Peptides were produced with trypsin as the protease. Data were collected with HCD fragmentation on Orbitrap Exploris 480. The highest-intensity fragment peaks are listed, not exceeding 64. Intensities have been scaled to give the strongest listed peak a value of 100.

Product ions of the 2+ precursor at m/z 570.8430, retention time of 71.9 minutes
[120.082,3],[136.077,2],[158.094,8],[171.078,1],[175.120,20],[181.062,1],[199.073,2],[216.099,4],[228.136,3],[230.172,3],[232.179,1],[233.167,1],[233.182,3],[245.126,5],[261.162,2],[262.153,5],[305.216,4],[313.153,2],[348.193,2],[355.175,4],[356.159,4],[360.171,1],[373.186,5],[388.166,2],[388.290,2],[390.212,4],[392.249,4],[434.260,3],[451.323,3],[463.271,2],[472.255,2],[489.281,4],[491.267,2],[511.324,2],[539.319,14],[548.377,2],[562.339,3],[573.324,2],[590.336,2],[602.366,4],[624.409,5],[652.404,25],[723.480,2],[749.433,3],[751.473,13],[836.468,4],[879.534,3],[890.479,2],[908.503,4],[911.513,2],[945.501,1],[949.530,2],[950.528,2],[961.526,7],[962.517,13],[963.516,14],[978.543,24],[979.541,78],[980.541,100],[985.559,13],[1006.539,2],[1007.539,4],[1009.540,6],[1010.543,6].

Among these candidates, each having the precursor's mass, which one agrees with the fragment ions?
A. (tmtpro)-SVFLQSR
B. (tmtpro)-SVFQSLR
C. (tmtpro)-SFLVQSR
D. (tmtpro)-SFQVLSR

Answer: C
b and y ions that find a matching peak: 7 for A, 3 for B, 11 for C and 7 for D.

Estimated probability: 99%
Assignments:
* 120.08 = immonium F
* 158.09 = y1-17
* 175.12 = y1
* 245.13 = y2-17
* 262.15 = y2
* 305.22 = intact tag
* 373.19 = y3-17
* 390.21 = y3
* 392.25 = b1
* 472.26 = y4-17
* 489.28 = y4
* 511.32 = a2
* 539.32 = b2
* 602.37 = y5
* 624.41 = a3
* 652.40 = b3
* 723.48 = a4
* 749.43 = y6
* 751.47 = b4
* 879.53 = b5
* 949.53 = b6-17
* 950.53 = b6-17 M+1